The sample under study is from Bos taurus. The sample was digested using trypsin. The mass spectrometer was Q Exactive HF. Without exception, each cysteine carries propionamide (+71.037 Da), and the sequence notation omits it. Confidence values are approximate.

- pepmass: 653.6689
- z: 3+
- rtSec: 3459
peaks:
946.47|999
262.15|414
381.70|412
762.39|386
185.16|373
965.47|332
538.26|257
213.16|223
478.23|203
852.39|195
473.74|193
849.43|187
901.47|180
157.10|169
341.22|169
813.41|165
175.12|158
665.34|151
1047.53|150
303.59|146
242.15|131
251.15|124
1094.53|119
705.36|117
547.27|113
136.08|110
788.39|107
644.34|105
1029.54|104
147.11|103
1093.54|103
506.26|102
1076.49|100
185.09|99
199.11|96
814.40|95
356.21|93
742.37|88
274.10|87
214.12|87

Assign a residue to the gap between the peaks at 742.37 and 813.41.
The spacing of 71.04 matches alanine (A), whose residue mass is 71.04.

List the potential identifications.
VNQSALEAVTPSPSFQQR - 99%

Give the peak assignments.
y1 at 175.12 | y5 at 665.34 | y6 at 762.39 | y6^2 at 381.70 | y7 at 849.43 | y8 at 946.47 | y8^2 at 473.74 | y9 at 1047.53 | b2 at 214.12 | b7 at 742.37 | b8 at 813.41 | internal PS-28 at 157.10 | internal PS at 185.09 | internal TP at 199.11

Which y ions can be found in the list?
y1, y5, y6, y7, y8 and y9.

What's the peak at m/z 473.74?
That peak, m/z 473.74, is y8^2: the last 8 residues (PSPSFQQR), charge 2+.

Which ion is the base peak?
That's y8 at m/z 946.47, in other words the last 8 residues (PSPSFQQR), charge 1+.

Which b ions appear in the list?
b2, b7 and b8.